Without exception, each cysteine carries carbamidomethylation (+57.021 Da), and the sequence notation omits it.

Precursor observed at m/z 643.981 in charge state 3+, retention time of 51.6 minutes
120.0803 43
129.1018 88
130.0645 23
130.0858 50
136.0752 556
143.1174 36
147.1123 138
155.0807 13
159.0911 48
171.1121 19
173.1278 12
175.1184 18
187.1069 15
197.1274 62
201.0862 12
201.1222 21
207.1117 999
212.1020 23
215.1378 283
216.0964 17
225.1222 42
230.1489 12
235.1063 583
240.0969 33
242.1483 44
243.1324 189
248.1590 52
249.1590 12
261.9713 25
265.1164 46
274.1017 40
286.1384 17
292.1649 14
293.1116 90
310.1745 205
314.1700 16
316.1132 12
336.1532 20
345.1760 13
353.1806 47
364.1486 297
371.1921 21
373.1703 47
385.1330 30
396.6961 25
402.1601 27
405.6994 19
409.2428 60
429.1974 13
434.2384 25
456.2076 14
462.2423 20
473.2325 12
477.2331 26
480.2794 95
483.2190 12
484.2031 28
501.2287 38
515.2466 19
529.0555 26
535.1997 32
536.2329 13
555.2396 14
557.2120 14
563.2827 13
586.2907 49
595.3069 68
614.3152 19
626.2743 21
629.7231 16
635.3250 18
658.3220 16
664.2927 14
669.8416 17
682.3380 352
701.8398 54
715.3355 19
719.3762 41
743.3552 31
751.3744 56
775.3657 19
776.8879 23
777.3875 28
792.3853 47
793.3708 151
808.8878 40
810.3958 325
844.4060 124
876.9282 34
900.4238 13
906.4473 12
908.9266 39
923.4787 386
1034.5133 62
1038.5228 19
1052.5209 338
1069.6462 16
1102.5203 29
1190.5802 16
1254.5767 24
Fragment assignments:
147.11 → y1
248.16 → y2
434.24 → y3
563.28 → y4
1102.52 → y9
658.32 → y11(2+)
701.84 → y12(2+)
751.37 → y13(2+)
808.89 → y14(2+)
844.41 → y15(2+)
908.93 → y16(2+)
243.13 → b2
314.17 → b3
429.20 → b4
129.10 → y1-H2O
130.09 → y1-NH3
230.15 → y2-H2O
1038.52 → y9-CH4SO
669.84 → y12-CH4SO(2+)
719.38 → y13-CH4SO(2+)
776.89 → y14-CH4SO(2+)
876.93 → y16-CH4SO(2+)
225.12 → b2-H2O
215.14 → a2
286.14 → int. ADV
292.16 → int. PPP
316.11 → int. EAD
373.17 → int. ADVS
159.09 → imm W
777.39 → y14-CH4SO(2+) iso1
Assignment: LEADVSGRPPPTM(+15.99)EWTK
Posterior probability: 99%
Next best: -
Modified residues: oxidation on M13
Monoisotopic mass: 1928.9302 Da
Matched intensity: 21%
Bond coverage: 11 of 16
Protein: Titin (Ttn, A2ASS6)
Position in protein: 23270-23286
Protein's organism: Mus musculus
Probable second peptide in the scan: AYELQSDAVYK (2+, m/z 643.81): b2 235.11, y2 310.17, b3 364.15, y3 409.24, b4 477.23, y4 480.28, y5 595.31, y6 682.34, y7 810.40, y8 923.48, y9 1052.52

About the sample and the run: The sample material stems from Mus musculus. Protein cleavage by trypsin. Spectra were acquired by HCD fragmentation; the instrument was Q Exactive HF.